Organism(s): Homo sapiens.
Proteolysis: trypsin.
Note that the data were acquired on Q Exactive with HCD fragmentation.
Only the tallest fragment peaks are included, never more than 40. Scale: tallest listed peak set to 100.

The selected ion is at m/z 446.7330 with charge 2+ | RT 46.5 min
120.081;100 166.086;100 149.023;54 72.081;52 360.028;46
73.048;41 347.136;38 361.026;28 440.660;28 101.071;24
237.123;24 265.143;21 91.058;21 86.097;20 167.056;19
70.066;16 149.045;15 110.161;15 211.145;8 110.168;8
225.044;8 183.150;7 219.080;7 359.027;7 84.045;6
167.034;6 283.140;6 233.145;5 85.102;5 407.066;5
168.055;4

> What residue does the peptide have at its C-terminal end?
F, phenylalanine.

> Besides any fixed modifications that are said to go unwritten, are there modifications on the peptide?
Yes. Modification entry: oxidation on M1.

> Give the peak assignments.
166.086 y1 +F; 237.123 y2 +A; 219.080 b2 +M(ox)A; 347.136 b3 +Q; 283.140 b3-CH4SO; 183.150 int PI-CO; 211.145 int PI; 70.066 imm P; 72.081 imm V; 84.045 imm Q-NH3; 86.097 imm L/I; 101.071 imm Q; 120.081 imm F

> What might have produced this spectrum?
M(ox)AQPIVAF
Est. probability: 98%

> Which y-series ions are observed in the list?
y1 and y2.

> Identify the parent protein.
RNA helicase aquarius (AQR, O60306), residues 510 to 517.

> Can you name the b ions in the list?
b2 and b3.